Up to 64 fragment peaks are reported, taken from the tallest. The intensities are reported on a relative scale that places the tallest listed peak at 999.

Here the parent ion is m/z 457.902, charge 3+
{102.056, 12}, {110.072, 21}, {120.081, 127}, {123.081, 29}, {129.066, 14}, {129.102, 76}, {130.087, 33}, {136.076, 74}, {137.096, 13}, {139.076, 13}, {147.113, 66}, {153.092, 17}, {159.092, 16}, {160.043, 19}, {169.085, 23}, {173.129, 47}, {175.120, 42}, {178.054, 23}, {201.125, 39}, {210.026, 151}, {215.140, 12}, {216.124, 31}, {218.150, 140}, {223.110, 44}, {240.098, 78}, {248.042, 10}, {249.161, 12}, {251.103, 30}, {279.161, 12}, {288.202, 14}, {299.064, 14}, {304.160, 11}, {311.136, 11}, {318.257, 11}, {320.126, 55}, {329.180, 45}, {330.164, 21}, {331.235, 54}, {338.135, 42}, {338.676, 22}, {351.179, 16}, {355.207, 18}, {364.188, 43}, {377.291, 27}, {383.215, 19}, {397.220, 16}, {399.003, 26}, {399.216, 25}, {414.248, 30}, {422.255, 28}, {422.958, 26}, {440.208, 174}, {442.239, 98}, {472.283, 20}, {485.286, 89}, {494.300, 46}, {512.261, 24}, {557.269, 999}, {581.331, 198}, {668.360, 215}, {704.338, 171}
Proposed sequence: VRGEDFSSYLAK, probability 99%
Elemental formula: C61H94N16O20 | Calculated mass: 1370.6830 Da | From protein: Uncharacterized protein (CHLRE_09g390604v5, A0A2K3DDJ6) | Location: 192-203
What each peak is:
mz,ion
557.269,b5
668.360,y6
581.331,y5
704.338,b6
218.150,y2
120.081,immonium F
442.239,b4
129.102,y1-H2O
136.076,immonium Y
147.113,y1
320.126,int SSY-H2O
331.235,y3
494.300,y4
223.110,int SY-CO
364.188,int SYL
338.135,int SSY
201.125,y2-NH3
130.087,y1-NH3
414.248,a4
251.103,int SY
399.216,y7-H2O++
102.056,immonium E

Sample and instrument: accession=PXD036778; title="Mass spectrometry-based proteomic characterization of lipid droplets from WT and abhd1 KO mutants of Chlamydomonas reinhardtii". Sample: Chlamydomonas reinhardtii. Lipid droplets were isolated from nitrogen-starved Chlamydomonas reinhardtii wild type and two abhd1 insertional knockout mutants. Label-free proteomics compares the LD protein composition between the mutants and wild type, with three replicates each. Recorded for this sample: material: isolated lipid droplets; treatment: nitrogen starvation; genotype: wild type. enzyme=trypsin. Spectra were acquired on Q Exactive HF.